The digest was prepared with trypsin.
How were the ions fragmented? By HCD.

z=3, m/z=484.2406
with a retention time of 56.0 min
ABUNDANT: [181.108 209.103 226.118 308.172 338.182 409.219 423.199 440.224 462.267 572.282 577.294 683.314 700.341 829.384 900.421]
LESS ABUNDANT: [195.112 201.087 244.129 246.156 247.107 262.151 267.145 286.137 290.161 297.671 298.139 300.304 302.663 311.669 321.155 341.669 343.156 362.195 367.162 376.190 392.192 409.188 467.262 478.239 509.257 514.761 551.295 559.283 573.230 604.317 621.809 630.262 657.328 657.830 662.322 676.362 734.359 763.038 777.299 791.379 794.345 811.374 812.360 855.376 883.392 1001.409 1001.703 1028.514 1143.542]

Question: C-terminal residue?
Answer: Arginine, R.

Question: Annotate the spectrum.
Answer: {"y2": 338.18, "y3": 409.22, "y4": 572.28, "y5": 700.34, "y6": 829.38, "y7": 900.42, "y8": 1028.51, "y8++": 514.76, "y9": 1143.54, "y10++": 621.81, "y11++": 657.33, "b2": 209.10, "b3": 308.17, "b4": 423.20, "b5": 551.30, "b6++": 311.67, "b7++": 376.19, "b8++": 440.22, "y2-NH3": 321.16, "y3-NH3": 392.19, "y5-NH3": 683.31, "y6-H2O": 811.37, "y6-NH3": 812.36, "y7-NH3": 883.39, "b3-H2O": 290.16, "b5-H2O++": 267.15, "b6-H2O": 604.32, "b6-H2O++": 302.66, "a2": 181.11, "precursor-H2O+++": 478.24, "internal AE": 201.09, "internal DK": 244.13, "internal AVD": 286.14, "y11++ 13C": 657.83}

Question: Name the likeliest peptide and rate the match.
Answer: {"HAVDKAEQYAYR": "almost certain, 99%"}
Probably co-isolated: FSHGGSGM[+15.9949]VDSISR [z=3] - y2 262.15, y4 462.27, y5 577.29, b7 630.26, y6 676.36, b8 777.30